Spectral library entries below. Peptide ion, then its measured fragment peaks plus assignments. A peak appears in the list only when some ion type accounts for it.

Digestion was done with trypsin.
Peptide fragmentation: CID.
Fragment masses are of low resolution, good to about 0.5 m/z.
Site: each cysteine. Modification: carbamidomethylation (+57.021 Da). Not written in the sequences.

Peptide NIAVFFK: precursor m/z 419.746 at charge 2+
[200.1, 0.269] <a2>
[228.1, 0.182] <b2>
[282.3, 0.022] <b3-NH3>
[294.2, 0.020] <y2>
[441.3, 0.065] <y3>
[540.3, 0.073] <y4>
[541.2, 0.016] <y4 isotope>
[593.3, 0.060] <y5-H2O>
[611.3, 1.000] <y5>
[612.3, 0.141] <y5 isotope>
Assignment confidence: 99%

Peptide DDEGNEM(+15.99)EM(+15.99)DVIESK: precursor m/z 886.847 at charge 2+
[342.2, 0.049] <b3-H2O>
[360.2, 0.055] <b3>
[363.2, 0.427] <y3>
[458.4, 0.075] <y4-H2O>
[476.3, 1.000] <y4>
[477.3, 0.094] <y4 isotope>
[531.2, 0.078] <b5>
[575.4, 0.306] <y5>
[576.3, 0.060] <y5 isotope>
[642.3, 0.060] <b6-H2O>
[643.3, 0.138] <b6-NH3>
[660.4, 0.235] <b6>
[661.4, 0.077] <b6 isotope>
[690.4, 0.400] <y6>
[691.4, 0.113] <y6 isotope>
[707.5, 0.360] <y12++>
[807.3, 0.132] <b7>
[808.2, 0.045] <b7 isotope>
[919.4, 0.056] <b8-NH3>
[948.5, 0.101] <y8-H2O>
[966.5, 0.543] <y8>
[967.4, 0.183] <y8 isotope>
[1065.4, 0.074] <b9-H2O>
[1083.3, 0.103] <b9>
[1113.5, 0.794] <y9>
[1114.5, 0.279] <y9 isotope>
[1180.4, 0.085] <b10-H2O>
[1198.3, 0.096] <b10>
[1199.4, 0.076] <b10 isotope>
[1224.6, 0.094] <y10-H2O>
[1225.6, 0.045] <y10-H2O isotope>
[1242.6, 0.405] <y10>
[1243.6, 0.240] <y10 isotope>
[1279.4, 0.222] <b11-H2O>
[1280.5, 0.275] <b11-NH3>
[1281.5, 0.053] <b11-NH3 isotope>
[1297.4, 0.541] <b11>
[1298.4, 0.238] <b11 isotope>
[1356.6, 0.103] <y11>
[1357.6, 0.085] <y11 isotope>
[1392.5, 0.177] <b12-H2O>
[1393.6, 0.156] <b12-H2O isotope>
[1396.6, 0.069] <y12-NH3>
[1410.5, 0.491] <b12>
[1411.6, 0.330] <b12 isotope>
[1413.5, 0.210] <y12>
[1414.6, 0.135] <y12 isotope>
[1521.6, 0.088] <b13-H2O>
[1522.5, 0.105] <b13-NH3>
[1539.6, 0.355] <b13>
[1540.7, 0.177] <b13 isotope>
[1608.6, 0.064] <b14-H2O>
[1626.6, 0.062] <b14>
Assignment confidence: 99%